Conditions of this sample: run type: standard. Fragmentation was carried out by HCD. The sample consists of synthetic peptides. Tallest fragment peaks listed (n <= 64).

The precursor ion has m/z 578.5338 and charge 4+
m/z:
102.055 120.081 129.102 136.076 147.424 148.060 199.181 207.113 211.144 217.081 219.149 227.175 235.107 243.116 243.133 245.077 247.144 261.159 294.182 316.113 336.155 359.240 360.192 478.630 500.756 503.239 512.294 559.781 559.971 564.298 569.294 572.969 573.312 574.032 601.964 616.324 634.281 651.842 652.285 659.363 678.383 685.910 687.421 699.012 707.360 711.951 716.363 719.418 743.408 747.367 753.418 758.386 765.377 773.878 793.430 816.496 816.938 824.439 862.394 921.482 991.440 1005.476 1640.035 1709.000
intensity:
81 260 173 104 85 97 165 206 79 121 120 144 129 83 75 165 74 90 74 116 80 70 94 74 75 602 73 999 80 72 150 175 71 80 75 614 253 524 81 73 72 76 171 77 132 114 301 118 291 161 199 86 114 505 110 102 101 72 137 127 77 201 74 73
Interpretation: ESKYSGIDEALLC(cam)WYHIAR (0.99)
Modifications: carbamidomethylation on C13; Elemental formula: C104H155N27O31S; Precursor mass error: -1.8 ppm; Backbone bonds with an ion: 10 of 18; Residues whose order the peaks leave open: E1-S2, K3-Y4, S5-I7, C13-W14, Y15-H16, I17-R19
Assigned peaks: a(1) 102.055, immonium Y 136.076, int LL-CO 199.181, b(2) 217.081, int LL 227.175, int DE 245.077, int DEA 316.113, y(3) 359.240, y(7) 2+ 503.239, y(8) 2+ 559.781, precursor-H2O 4+ 574.032, y(15) 3+ 601.964, y(9) 2+ 616.324, b(6)-H2O 634.281, y(10) 2+ 651.842, y(5) 659.363, y(17) 3+ 699.012, y(11)-H2O 2+ 707.360, y(11) 2+ 716.363, b(7)-H2O 747.367, b(7) 765.377, y(12) 2+ 773.878, b(8)-H2O 862.394, b(9)-H2O 991.440, y(7) 1005.476